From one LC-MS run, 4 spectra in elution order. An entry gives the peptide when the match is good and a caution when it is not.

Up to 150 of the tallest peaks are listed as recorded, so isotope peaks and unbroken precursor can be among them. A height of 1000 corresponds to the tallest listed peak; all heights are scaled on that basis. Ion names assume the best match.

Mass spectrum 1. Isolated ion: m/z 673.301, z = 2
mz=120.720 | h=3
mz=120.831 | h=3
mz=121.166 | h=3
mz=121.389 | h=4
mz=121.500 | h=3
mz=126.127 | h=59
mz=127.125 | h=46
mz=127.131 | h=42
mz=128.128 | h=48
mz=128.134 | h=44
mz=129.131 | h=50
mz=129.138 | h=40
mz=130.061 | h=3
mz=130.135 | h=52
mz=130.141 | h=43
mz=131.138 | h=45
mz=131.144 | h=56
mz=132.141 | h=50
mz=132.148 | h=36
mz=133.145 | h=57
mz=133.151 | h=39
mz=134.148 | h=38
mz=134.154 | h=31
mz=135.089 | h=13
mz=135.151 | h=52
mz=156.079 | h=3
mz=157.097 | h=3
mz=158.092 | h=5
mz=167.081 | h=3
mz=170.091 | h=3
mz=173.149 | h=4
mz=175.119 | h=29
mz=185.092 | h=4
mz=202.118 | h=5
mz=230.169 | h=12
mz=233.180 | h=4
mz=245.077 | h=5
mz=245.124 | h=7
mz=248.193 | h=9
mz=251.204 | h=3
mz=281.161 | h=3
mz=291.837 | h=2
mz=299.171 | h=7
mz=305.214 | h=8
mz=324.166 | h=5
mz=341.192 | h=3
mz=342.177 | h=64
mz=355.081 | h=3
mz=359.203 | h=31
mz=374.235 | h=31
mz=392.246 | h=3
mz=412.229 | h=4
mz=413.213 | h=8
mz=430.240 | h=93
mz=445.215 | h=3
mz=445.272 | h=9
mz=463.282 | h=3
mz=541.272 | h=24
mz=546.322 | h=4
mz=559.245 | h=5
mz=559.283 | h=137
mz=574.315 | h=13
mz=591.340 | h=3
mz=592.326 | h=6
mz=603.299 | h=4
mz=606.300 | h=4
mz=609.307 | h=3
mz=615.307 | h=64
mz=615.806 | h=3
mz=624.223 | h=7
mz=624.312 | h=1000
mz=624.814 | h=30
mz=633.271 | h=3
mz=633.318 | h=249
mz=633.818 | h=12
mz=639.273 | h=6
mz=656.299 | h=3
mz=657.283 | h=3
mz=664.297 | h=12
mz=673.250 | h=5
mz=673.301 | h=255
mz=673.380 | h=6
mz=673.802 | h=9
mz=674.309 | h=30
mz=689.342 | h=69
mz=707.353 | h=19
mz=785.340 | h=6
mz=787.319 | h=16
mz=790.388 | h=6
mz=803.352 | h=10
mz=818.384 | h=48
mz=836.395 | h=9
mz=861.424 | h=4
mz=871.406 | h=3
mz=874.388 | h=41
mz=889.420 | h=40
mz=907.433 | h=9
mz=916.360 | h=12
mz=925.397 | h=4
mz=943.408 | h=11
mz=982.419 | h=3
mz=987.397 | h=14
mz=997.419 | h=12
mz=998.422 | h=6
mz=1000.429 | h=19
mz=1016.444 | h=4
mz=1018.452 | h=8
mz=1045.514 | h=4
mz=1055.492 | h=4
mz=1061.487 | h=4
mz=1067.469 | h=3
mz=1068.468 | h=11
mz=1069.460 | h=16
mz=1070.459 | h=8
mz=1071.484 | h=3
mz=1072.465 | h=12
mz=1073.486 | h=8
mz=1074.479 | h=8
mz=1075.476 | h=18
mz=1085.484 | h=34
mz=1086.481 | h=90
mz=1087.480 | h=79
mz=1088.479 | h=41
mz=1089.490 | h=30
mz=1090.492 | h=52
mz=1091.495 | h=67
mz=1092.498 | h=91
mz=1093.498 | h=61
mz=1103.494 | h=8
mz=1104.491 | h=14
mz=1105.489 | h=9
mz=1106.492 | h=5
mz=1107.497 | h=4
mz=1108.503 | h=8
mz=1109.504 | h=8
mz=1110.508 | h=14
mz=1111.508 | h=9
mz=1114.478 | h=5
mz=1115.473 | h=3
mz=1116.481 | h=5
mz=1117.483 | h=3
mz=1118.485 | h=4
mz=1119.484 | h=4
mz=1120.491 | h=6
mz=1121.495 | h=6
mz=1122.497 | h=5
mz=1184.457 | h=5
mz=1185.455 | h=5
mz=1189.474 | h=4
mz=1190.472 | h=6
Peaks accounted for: y1+ at 175.119, y3+ at 359.203, y4+ at 430.240, y5+ at 559.283, y7+ at 803.352, y8+ at 874.388, b4+ at 787.319, b5+ at 916.360, b6+ at 987.397, y1-NH3+ at 158.092, y2-NH3+ at 245.124, y3-H2O+ at 341.192, y3-NH3+ at 342.177, y4-H2O+ at 412.229, y4-NH3+ at 413.213, y5-H2O+ at 541.272, y6-H2O+ at 656.299, y6-NH3+ at 657.283, y7-H2O+ at 785.340, b2-H3PO4+ at 445.272, b3-H3PO4+ at 574.315, b4-H3PO4+ at 689.342, b5-H3PO4+ at 818.384, b6-H3PO4+ at 889.420, p-H3PO4++ at 624.312, p-H2O++ at 664.297, p++ at 673.301, int. PS-CO at 157.097, int. PS-H2O at 167.081, int. PS at 185.092, int. ED at 245.077, tag ion at 305.214, tag reporter at 126.127, tag reporter at 127.125, tag reporter at 127.131, tag reporter at 128.128, tag reporter at 128.134, tag reporter at 129.131, tag reporter at 129.138, tag reporter at 130.135, tag reporter at 130.141, tag reporter at 131.138, tag reporter at 131.144, tag reporter at 132.141, tag reporter at 132.148, tag reporter at 133.145, tag reporter at 133.151, tag reporter at 134.148, tag reporter at 134.154, tag reporter at 135.151, p-H3PO4++ iso1 at 624.814, p++ iso1 at 673.802
Sequences that fit:
* (+304.21)-S(+79.97)AEDEAPSR, probability 0.99
Elemental formula: C45[13C]7H86N13[15N]2O24P
Measured neutral mass: 1344.587 Da
Residues the ladder does not order: E3-D4, P7-S8

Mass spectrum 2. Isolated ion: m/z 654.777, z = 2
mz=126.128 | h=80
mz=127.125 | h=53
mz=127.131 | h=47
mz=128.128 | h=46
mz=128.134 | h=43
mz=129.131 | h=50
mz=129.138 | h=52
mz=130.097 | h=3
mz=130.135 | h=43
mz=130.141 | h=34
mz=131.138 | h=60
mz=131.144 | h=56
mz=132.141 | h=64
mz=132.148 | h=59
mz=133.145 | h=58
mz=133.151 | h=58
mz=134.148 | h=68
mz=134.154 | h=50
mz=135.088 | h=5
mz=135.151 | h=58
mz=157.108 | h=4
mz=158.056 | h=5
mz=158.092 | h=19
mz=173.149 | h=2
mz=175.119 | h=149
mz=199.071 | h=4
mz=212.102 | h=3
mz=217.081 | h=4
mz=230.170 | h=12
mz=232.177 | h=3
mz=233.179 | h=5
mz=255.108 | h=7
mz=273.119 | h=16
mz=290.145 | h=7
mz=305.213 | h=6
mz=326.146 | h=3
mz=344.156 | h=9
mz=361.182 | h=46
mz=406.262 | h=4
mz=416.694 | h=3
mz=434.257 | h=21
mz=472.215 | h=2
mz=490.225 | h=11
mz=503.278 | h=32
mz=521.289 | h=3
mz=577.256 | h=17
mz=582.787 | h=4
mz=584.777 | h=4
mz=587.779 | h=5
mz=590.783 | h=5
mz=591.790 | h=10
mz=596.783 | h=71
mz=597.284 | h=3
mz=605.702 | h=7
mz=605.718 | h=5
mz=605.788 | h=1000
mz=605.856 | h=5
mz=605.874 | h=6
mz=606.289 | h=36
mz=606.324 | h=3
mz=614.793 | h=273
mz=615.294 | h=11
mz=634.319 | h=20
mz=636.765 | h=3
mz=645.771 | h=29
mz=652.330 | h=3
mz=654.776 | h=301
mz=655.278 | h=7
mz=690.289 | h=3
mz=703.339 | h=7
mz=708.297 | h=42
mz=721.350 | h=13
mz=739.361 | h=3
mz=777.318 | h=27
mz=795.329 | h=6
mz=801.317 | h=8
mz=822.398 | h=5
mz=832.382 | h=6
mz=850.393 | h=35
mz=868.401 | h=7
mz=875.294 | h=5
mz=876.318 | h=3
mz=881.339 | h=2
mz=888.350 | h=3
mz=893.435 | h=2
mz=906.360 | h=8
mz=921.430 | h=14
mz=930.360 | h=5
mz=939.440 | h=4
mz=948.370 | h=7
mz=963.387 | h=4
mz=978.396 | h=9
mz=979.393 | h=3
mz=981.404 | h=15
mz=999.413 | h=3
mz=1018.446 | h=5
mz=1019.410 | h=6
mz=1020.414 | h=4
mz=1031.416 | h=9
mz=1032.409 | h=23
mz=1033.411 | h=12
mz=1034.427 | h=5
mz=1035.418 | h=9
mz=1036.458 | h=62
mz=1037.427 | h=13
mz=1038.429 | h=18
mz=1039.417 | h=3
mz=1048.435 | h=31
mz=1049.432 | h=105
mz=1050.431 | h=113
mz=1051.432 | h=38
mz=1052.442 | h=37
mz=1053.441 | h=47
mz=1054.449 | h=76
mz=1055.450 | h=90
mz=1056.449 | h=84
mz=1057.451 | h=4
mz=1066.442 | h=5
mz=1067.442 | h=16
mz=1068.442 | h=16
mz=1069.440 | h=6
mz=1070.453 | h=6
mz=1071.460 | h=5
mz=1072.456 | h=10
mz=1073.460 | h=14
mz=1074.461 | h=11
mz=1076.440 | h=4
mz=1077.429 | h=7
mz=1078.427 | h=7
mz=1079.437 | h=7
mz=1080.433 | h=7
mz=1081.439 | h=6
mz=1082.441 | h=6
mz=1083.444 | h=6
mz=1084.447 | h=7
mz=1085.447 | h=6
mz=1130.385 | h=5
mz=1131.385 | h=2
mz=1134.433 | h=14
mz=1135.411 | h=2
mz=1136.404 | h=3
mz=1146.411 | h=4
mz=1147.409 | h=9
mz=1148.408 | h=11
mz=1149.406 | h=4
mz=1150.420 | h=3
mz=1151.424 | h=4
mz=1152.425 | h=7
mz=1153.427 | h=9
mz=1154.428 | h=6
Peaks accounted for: y1+ at 175.119, y2+ at 290.145, y3+ at 361.182, y4+ at 490.225, y5+ at 577.256, y6+ at 708.297, y7+ at 875.294, b1+ at 434.257, b5+ at 948.370, b6+ at 1019.410, b7+ at 1134.433, y1-H2O+ at 157.108, y1-NH3+ at 158.092, y2-NH3+ at 273.119, y3-NH3+ at 344.156, y4-H2O+ at 472.215, y6-H2O+ at 690.289, y7-H3PO4+ at 777.318, b2-H3PO4+ at 503.278, b3-H3PO4+ at 634.319, b4-H3PO4+ at 721.350, b4-H2O+ at 801.317, b5-H3PO4+ at 850.393, b5-H2O+ at 930.360, b6-H3PO4+ at 921.430, b7-H3PO4+ at 1036.458, a1+ at 406.262, p-H3PO4++ at 605.788, p-H2O++ at 645.771, p++ at 654.776, int. SE-H2O at 199.071, int. SE at 217.081, tag ion at 305.213, tag reporter at 126.128, tag reporter at 127.125, tag reporter at 127.131, tag reporter at 128.128, tag reporter at 128.134, tag reporter at 129.131, tag reporter at 129.138, tag reporter at 130.135, tag reporter at 130.141, tag reporter at 131.138, tag reporter at 131.144, tag reporter at 132.141, tag reporter at 132.148, tag reporter at 133.145, tag reporter at 133.151, tag reporter at 134.148, tag reporter at 134.154, tag reporter at 135.151, p-H3PO4++ iso1 at 606.289, p++ iso1 at 655.278, b6+ iso1 at 1020.414
Sequences that fit:
* (+304.21)-ES(+79.97)MSEADR, probability 0.99
Elemental formula: C42[13C]7H83N12[15N]2O23PS
Measured neutral mass: 1307.539 Da
Residues the ladder does not order: none

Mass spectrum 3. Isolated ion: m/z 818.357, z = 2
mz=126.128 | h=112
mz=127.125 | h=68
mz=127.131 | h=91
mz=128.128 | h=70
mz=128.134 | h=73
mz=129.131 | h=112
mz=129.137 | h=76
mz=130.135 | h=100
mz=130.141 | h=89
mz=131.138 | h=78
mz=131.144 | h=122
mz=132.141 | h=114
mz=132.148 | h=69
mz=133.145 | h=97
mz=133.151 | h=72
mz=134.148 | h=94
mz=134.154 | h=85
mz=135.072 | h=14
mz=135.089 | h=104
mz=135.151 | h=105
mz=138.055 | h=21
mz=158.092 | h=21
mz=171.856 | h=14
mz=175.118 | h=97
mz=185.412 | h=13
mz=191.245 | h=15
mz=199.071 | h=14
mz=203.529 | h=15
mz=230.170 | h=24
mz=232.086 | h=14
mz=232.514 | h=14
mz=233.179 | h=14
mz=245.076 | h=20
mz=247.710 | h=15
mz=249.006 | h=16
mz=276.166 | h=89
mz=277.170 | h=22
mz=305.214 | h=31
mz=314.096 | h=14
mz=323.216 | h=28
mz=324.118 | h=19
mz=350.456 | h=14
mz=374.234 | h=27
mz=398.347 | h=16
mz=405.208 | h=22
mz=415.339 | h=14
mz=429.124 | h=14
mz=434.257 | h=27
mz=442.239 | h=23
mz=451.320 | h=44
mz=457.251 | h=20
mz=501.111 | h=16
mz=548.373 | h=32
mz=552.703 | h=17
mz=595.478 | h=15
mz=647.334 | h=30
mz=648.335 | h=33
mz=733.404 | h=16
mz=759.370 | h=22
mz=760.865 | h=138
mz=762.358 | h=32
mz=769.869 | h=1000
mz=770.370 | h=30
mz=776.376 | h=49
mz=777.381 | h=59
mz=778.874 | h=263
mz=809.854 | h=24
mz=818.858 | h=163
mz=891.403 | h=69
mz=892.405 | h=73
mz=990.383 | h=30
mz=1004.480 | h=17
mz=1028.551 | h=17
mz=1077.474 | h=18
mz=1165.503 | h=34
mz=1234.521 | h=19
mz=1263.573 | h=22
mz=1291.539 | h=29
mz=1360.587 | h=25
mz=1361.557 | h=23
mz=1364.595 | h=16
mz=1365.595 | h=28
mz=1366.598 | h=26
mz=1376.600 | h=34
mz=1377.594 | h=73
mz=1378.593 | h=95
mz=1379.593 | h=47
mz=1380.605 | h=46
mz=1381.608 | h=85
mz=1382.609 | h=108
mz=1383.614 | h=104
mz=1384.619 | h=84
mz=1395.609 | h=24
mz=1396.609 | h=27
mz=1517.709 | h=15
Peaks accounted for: y1+ at 175.118, y2+ at 276.166, y3+ at 405.208, y5+ at 647.334, y6+ at 776.376, y7+ at 891.403, y9+ at 1077.474, y1-NH3+ at 158.092, b5-H3PO4+ at 762.358, b7-H3PO4+ at 1004.480, tag ion at 305.214, tag reporter at 126.128, tag reporter at 127.125, tag reporter at 127.131, tag reporter at 128.128, tag reporter at 128.134, tag reporter at 129.131, tag reporter at 129.137, tag reporter at 130.135, tag reporter at 130.141, tag reporter at 131.138, tag reporter at 131.144, tag reporter at 132.141, tag reporter at 132.148, tag reporter at 133.145, tag reporter at 133.151, tag reporter at 134.148, tag reporter at 134.154, tag reporter at 135.151, y2+ iso1 at 277.170, y7+ iso1 at 892.405
Sequences that fit:
* (+304.21)-S(+79.97)SADDEIEETR, probability 0.80
* (+304.21)-SS(+79.97)ADDEIEETR, probability 0.10
Positional isomers that this scan does not fully resolve.
Measured neutral mass: 1634.699 Da

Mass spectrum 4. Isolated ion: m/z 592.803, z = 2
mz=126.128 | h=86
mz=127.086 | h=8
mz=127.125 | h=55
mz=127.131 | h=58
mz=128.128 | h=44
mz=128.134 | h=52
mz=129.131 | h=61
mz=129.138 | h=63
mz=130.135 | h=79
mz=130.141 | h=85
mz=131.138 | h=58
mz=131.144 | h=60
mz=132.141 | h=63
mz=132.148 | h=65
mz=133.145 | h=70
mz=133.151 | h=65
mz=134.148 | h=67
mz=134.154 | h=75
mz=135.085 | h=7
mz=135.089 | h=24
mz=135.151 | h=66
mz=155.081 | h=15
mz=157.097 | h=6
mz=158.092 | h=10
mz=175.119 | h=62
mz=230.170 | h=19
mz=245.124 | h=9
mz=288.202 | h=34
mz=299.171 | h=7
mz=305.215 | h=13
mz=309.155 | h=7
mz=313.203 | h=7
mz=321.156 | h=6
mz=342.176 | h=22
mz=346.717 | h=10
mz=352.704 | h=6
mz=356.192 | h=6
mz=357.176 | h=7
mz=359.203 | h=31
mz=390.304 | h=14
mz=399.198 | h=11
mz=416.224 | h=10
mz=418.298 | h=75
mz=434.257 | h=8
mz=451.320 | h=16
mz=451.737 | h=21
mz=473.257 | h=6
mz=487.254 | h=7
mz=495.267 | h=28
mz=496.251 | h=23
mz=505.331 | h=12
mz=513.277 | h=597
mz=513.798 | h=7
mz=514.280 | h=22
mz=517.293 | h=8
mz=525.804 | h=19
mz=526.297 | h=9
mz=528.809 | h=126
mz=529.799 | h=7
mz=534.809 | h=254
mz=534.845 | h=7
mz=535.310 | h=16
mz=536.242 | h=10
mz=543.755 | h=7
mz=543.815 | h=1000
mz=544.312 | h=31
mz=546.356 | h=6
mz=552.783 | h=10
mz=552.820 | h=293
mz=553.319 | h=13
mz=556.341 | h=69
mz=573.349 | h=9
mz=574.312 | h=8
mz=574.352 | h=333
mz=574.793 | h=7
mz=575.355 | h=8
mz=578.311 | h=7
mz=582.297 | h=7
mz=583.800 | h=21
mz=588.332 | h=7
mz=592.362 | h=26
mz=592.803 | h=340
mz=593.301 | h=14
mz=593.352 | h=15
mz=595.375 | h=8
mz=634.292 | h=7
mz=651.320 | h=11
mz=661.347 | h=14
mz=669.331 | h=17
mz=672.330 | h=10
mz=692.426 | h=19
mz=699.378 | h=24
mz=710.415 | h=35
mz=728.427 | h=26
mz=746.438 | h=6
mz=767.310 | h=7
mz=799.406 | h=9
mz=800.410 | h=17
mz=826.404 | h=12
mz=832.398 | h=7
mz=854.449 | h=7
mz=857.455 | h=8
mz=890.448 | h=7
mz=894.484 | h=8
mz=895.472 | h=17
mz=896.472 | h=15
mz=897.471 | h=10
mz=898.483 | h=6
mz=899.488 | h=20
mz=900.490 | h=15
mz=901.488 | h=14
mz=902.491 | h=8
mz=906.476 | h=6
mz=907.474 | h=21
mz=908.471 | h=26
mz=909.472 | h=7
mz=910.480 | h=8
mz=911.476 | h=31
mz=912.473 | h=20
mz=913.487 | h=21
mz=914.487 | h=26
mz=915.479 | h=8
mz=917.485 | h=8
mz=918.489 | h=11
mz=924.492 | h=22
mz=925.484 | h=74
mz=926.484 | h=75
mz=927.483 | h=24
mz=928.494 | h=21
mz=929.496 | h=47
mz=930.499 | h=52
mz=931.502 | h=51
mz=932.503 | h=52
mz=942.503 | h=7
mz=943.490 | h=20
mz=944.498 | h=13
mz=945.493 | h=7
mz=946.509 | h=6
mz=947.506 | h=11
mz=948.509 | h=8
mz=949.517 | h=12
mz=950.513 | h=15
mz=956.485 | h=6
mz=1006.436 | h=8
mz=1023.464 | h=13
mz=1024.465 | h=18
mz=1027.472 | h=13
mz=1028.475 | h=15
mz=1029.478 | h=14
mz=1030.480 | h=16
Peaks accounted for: y1+ at 175.119, y3+ at 359.203, y4+ at 416.224, y5+ at 513.277, y7+ at 767.310, b1+ at 418.298, b2+ at 505.331, b3+ at 672.330, b5+ at 826.404, y1-NH3+ at 158.092, y2-NH3+ at 245.124, y3-NH3+ at 342.176, y4-NH3+ at 399.198, y5-H2O+ at 495.267, y5-NH3+ at 496.251, y6-H3PO4+ at 582.297, y7-H3PO4+ at 669.331, b3-H3PO4+ at 574.352, b5-H3PO4+ at 728.427, a1+ at 390.304, p-H3PO4++ at 543.815, p-H2O++ at 583.800, p++ at 592.803, int. PG-CO at 127.086, int. PG at 155.081, tag ion at 305.215, tag reporter at 126.128, tag reporter at 127.125, tag reporter at 127.131, tag reporter at 128.128, tag reporter at 128.134, tag reporter at 129.131, tag reporter at 129.138, tag reporter at 130.135, tag reporter at 130.141, tag reporter at 131.138, tag reporter at 131.144, tag reporter at 132.141, tag reporter at 132.148, tag reporter at 133.145, tag reporter at 133.151, tag reporter at 134.148, tag reporter at 134.154, tag reporter at 135.151, y5+ iso1 at 514.280, p-H3PO4++ iso1 at 544.312, b3-H3PO4+ iso1 at 575.355, p++ iso1 at 593.301
Sequences that fit:
* (+304.21)-LSS(+79.97)PGPSR, probability 0.99
Elemental formula: C41[13C]7H83N12[15N]2O18P
Measured neutral mass: 1183.591 Da
Residues the ladder does not order: P6-S7

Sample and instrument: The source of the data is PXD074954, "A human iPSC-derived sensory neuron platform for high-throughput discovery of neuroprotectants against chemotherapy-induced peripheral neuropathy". Taxon: Homo sapiens. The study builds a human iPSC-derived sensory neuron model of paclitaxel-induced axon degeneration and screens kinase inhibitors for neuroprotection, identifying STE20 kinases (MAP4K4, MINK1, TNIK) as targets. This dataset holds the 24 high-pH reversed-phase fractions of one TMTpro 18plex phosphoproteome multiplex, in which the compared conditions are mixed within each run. Recorded for this sample: run type: fraction series; extract: Fe-NTA phosphopeptide enrichment; fraction: 5. The protease used was trypsin. MS/MS on Orbitrap Ascend, fragmentation by HCD.